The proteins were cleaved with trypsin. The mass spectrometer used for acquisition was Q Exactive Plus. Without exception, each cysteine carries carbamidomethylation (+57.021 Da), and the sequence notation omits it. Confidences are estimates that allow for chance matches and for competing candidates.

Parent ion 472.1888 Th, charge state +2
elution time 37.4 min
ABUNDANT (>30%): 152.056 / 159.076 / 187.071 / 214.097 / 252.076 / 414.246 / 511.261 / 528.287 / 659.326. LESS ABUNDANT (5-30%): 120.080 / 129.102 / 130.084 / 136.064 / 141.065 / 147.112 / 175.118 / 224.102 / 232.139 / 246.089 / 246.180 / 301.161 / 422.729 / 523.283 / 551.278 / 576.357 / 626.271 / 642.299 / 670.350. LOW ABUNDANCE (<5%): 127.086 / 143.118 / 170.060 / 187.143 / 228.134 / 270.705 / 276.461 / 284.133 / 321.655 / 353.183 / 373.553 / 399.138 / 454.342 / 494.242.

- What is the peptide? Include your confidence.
  DAMNLS[Phospho]GR
Match confidence: confident, 99%

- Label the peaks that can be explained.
  159.076	a2+
175.118	y1+
187.071	b2+
228.134	internal NL
232.139	y2+
246.089	internal MN
301.161	y3-H3PO4+
399.138	y3+
414.246	y4-H3PO4+
528.287	y5-H3PO4+
659.326	y6-H3PO4+

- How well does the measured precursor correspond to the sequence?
  Calc. m/z 472.1888, error 0.0 ppm.

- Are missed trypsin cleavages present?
  Missed cleavages: none.

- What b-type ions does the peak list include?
  b2.